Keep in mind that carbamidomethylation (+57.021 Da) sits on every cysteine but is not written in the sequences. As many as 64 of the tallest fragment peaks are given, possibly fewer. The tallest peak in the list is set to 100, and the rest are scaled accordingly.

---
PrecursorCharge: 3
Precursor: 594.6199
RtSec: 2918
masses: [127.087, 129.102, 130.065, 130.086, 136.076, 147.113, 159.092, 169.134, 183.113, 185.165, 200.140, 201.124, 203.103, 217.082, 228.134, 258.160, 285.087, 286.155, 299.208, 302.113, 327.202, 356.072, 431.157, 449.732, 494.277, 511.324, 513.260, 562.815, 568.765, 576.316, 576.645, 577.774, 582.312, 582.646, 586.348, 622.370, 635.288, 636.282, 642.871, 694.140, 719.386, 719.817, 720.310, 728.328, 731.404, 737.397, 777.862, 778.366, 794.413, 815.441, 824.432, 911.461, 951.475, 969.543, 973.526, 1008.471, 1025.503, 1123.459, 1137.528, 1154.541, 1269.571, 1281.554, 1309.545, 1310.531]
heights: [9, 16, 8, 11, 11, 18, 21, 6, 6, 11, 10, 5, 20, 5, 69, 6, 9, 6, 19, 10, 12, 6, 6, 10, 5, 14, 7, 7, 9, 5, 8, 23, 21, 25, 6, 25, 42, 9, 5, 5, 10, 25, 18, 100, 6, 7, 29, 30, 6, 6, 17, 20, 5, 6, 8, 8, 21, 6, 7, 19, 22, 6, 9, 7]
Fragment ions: 129.102 [y1-18], 130.086 [y1-17], 136.076 [immonium Y], 147.113 [y1], 159.092 [immonium W], 200.140 [a3], 228.134 [b3], 258.160 [int VW-28], 286.155 [int VW], 299.208 [a4], 302.113 [int WD], 327.202 [b4], 431.157 [int WDE], 513.260 [y9^2+], 568.765 [y10-18^2+], 577.774 [y10^2+], 622.370 [y5], 635.288 [y11^2+], 719.386 [y6-18], 719.817 [y12-17^2+], 728.328 [y12^2+], 737.397 [y6], 777.862 [y13^2+], 778.366 [y13^2+ isotope], 824.432 [y7], 911.461 [y8], 1008.471 [y9-17], 1025.503 [y9], 1137.528 [y10-17], 1154.541 [y10], 1269.571 [y11]
Putative IDs:
1) GGLVWDENSSDGRYVK	confident, 99%
PTMs: none; Calculated mass: 1780.8380 Da; Error: -0.1 ppm; Matched intensity: 69%; Source protein: Dual specificity protein kinase CLK3 (CLK3, P49761); Organism: Homo sapiens

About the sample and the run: The biological material was derived from Homo sapiens. Recorded for this sample: strain: U2OS; treatment: hydroxyurea; time: 2 h; extract: His10-SUMO-2 conjugate purification (denaturing). The digestion used trypsin. Fragmentation mode: HCD.